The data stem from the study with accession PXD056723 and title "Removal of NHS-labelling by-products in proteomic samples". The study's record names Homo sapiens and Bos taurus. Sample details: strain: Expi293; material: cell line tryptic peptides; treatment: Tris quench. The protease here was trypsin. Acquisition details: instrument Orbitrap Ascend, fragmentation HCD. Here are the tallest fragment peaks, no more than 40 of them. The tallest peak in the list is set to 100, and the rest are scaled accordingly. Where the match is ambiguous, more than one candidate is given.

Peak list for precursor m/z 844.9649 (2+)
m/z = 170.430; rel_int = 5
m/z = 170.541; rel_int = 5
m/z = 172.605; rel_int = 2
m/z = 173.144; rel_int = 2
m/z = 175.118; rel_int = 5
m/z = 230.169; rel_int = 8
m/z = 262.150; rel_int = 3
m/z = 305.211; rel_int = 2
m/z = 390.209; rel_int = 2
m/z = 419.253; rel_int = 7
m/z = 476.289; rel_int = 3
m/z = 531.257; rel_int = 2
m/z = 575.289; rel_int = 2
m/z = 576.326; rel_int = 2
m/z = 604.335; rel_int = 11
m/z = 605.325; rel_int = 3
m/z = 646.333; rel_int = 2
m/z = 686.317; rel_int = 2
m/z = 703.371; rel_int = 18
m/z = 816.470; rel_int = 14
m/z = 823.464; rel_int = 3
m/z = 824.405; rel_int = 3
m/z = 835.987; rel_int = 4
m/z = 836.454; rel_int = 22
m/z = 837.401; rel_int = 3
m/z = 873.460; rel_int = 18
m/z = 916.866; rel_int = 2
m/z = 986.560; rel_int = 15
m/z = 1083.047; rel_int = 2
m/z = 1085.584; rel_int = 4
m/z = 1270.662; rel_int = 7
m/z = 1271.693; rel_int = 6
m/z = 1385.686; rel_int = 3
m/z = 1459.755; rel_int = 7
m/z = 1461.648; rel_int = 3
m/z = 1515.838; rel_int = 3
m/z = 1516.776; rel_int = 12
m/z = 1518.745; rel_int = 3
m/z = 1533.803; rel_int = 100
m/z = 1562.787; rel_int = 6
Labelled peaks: 175.12 y1, 262.15 y2, 390.21 y3, 575.29 y5, 646.33 y6, 873.46 y9, 1270.66 y13, 419.25 b1, 604.34 b3, 686.32 y7-NH3, 836.45 parent-NH3++, 305.21 whole tag
Candidate: (+304.21)-NGQVIGIGAGQQSR
Est. probability: 99%
PTMs: a TMTpro tag on the N-terminus
Calculated monoisotopic mass: 1687.9290 Da
Precursor error: -8.2 ppm
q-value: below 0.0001